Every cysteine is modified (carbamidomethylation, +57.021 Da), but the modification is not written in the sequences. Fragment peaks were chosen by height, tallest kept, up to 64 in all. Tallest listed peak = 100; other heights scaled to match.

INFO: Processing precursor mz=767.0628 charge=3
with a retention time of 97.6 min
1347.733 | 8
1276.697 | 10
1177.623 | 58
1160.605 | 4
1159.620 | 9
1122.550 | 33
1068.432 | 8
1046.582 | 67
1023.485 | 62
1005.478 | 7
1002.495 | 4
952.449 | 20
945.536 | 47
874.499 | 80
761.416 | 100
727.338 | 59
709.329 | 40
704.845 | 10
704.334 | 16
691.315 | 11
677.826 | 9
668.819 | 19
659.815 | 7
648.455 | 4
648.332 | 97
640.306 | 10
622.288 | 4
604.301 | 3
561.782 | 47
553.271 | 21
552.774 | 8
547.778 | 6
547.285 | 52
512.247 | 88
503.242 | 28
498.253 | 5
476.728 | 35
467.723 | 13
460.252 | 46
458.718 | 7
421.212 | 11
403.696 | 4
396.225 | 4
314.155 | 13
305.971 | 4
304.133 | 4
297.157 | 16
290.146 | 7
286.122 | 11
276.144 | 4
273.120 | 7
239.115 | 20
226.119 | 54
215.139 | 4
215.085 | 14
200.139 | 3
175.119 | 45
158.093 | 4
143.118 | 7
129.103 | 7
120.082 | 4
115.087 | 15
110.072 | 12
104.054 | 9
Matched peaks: 175.119 = y1; 290.146 = y2; 460.252 = y4; 547.285 = y5; 648.332 = y6; 761.416 = y7; 874.499 = y8; 945.536 = y9; 1046.582 = y10; 1177.623 = y11; 1276.697 = y12; 1347.733 = y13; 239.115 = b2; 553.271 = b6; 640.306 = b7; 727.338 = b8; 952.449 = b10; 476.728 = b10 2+; 1023.485 = b11; 512.247 = b11 2+; 1122.550 = b12; 561.782 = b12 2+; 677.826 = b14 2+; 158.093 = y1-NH3; 273.120 = y2-NH3; 1159.620 = y11-H2O; 1160.605 = y11-NH3; 709.329 = b8-H2O; 403.696 = b9-H2O 2+; 467.723 = b10-H2O 2+; 1005.478 = b11-H2O; 503.242 = b11-H2O 2+; 552.774 = b12-H2O 2+; 668.819 = b14-H2O 2+; 704.334 = b15-H2O 2+; 215.139 = IT internal; 226.119 = PQ internal; 286.122 = MTA-H2O internal; 297.157 = PQA internal; 304.133 = MTA internal; 396.225 = PQAV internal; 104.054 = M immonium; 110.072 = H immonium
Call: HTVGTGSSPQAVMTALITSGLDR
Assignment confidence: secure
Formula: C96H163N29O34S; Precursor mass error: +1.2 ppm; Explained intensity: 90%; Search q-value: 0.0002; Protein's organism: Clostridioides difficile; Order taken from the database: H1-T2, V3-G6, P9-Q10, G20-L21

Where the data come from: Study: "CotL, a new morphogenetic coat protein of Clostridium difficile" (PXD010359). Source species: Clostridioides difficile 630. Conditions of this sample: strain: 630; material: spores; extract: total spore proteins, urea 8 M. Proteins were proteolysed with trypsin. Instrument: Q Exactive HF (fragmentation by HCD).